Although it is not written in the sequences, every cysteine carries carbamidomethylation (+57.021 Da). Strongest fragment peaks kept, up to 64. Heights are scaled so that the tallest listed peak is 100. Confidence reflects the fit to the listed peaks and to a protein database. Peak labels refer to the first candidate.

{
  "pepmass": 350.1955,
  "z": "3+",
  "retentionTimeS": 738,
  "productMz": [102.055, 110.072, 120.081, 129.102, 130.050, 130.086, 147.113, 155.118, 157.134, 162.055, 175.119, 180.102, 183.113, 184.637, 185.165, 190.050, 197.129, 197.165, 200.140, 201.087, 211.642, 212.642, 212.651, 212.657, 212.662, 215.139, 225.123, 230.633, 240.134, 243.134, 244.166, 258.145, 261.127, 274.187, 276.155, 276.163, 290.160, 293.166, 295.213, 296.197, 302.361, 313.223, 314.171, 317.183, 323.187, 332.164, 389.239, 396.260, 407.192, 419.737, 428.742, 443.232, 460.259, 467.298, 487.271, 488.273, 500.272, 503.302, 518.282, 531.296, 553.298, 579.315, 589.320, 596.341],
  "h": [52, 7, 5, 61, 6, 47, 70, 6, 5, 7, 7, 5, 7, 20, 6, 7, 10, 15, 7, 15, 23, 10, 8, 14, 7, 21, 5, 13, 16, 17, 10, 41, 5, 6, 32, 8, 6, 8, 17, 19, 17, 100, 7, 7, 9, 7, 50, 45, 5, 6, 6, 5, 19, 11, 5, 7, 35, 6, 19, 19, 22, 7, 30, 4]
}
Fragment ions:
b3 313.223
y1 147.113
y1-H2O 129.102
imm. E 102.055
y3 389.239
y1-NH3 130.086
b4-CH4SO 396.260
y2-H2O 258.145
y4-H2O 500.272
y2 276.155
y5 589.320
int(EL-CO) 215.139
y4 518.282
b5 531.296
b3-NH3 296.197
b4 460.259
b3-H2O 295.213
int(EL) 243.134
int(AE) 201.087
b4(2+) 230.633
b5-CH4SO 467.298
int(ALM[Oxidation]) 332.164
b2 200.140
int(AEL) 314.171
b2-NH3 183.113
a5 503.302
int(LM[Oxidation]) 261.127
int(EL-H2O) 225.123
b4-NH3 443.232
b6-CH4SO 596.341
ID: KALM[Oxidation]AELEK
Posterior probability: 0.99
Elemental formula: C45H81N11O15S; Calculated mass: 1047.5634 Da; Error: +1.2 ppm; Intensity explained: 71%; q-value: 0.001; Precursor neutral mass: 1047.565 Da; Order taken from the database: K1-A2

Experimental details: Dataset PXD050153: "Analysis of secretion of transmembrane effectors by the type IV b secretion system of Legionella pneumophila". Species of origin: Legionella pneumophila. Cleaved with trypsin. Spectra were recorded on Q Exactive using HCD fragmentation.